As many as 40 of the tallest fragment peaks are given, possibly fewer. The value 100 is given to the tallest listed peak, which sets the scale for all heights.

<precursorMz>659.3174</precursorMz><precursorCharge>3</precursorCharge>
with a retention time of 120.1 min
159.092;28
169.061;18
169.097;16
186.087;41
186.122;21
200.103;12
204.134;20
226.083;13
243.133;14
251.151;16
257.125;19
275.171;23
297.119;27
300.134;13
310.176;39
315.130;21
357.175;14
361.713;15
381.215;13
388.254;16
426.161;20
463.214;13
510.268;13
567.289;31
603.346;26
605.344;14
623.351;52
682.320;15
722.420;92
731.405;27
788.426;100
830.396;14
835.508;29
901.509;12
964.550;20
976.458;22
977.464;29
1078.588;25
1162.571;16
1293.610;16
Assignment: [Carbamidomethyl]-AAQGQEVMKFFDWAYK (very low, 30%)
Ions assigned: {"310.176": "y2", "381.215": "y3", "567.289": "y4", "682.320": "y5", "976.458": "y7", "200.103": "b2", "159.092": "immonium W"}

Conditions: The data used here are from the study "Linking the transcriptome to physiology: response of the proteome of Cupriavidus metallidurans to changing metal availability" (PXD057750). The sample originates from Cupriavidus metallidurans CH34. Experimental condition: medium: Tris-buffered mineral salt medium with sodium gluconate. The protein sample was treated with trypsin for digestion. Acquired on Orbitrap Exploris 480 with HCD.